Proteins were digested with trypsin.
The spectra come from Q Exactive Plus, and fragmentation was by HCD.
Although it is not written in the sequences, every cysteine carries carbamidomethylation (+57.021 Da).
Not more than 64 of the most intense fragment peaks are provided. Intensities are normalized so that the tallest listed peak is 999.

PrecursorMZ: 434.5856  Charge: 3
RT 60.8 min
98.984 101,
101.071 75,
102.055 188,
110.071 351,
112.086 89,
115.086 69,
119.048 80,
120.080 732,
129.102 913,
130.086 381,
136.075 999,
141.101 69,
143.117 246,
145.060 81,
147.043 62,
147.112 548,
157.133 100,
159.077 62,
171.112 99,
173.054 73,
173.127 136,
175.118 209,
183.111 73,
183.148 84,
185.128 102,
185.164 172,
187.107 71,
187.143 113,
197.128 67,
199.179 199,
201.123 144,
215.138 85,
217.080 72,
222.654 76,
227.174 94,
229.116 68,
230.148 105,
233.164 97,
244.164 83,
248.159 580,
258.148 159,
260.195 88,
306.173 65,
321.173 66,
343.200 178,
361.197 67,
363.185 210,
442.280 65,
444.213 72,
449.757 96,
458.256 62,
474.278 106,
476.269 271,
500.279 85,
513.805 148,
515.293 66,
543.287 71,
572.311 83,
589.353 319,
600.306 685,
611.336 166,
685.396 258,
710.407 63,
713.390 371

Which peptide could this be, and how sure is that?
TGREVGILLDTK
P(correct): 99%

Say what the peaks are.
imm. E = 102.06; imm. R-NH3 = 112.09; y1-H2O = 129.10; y1-NH3 = 130.09; y1 = 147.11; b2 = 159.08; y2-H2O = 230.15; y2 = 248.16; y3 = 363.19; b4 = 444.21; y4-H2O = 458.26; y4 = 476.27; a5 = 515.29; b5 = 543.29; a6 = 572.31; y5 = 589.35; b6 = 600.31; a7 = 685.40; b7 = 713.39

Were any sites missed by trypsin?
1: after R3.

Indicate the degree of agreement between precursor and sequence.
Calc. m/z 434.5856, error -0.1 ppm.